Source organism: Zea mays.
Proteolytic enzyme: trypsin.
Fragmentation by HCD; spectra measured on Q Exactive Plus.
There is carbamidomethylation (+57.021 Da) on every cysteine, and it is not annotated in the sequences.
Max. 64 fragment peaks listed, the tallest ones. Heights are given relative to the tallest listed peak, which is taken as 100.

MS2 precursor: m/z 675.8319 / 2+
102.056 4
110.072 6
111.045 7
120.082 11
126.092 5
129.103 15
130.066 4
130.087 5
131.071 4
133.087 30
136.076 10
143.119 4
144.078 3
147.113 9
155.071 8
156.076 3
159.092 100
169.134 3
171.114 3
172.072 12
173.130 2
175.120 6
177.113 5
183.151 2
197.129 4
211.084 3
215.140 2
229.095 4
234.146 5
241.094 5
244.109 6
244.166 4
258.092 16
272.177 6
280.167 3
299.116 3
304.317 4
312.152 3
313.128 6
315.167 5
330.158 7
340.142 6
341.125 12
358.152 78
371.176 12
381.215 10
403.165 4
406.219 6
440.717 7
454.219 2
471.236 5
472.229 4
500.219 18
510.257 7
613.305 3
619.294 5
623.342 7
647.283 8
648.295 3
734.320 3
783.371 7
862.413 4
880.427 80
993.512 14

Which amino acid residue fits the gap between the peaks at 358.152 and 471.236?
Taking the difference yields 113.084, in agreement with leucine or isoleucine (L/I), residue mass 113.084.

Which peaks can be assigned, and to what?
imm. E (102.056), imm. F (120.082), y1-H2O (129.103), y1-NH3 (130.087), a2 (144.078), y1 (147.113), imm. W (159.092), b2 (172.072), y2 (234.146), int. GW (244.109), int. PC (258.092), a3 (330.158), b3-H2O (340.142), b3-NH3 (341.125), b3 (358.152), int. IPC (371.176), y3 (381.215), int. CLE (403.165), y7^2+ (440.717), b4 (471.236), int. PCLE (500.219), y4 (510.257), y5 (623.342), int. PCLEF (647.283), int. PCLEF iso1 (648.295), int. PCLEFS (734.320), y6 (783.371), y7-H2O (862.413), y7 (880.427), y8 (993.512)

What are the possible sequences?
NGWIPCLEFSK
Certainty: almost certain

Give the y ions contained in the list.
y1, y2, y3, y4, y5, y6, y7 and y8.

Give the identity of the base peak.
m/z: 159.092 | Ion: imm. W | Description: the immonium ion of tryptophan

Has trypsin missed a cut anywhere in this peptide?
None present.

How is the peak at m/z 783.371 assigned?
The identity of the m/z 783.371 peak is y6: the last 6 residues (CLEFSK), charge 1+.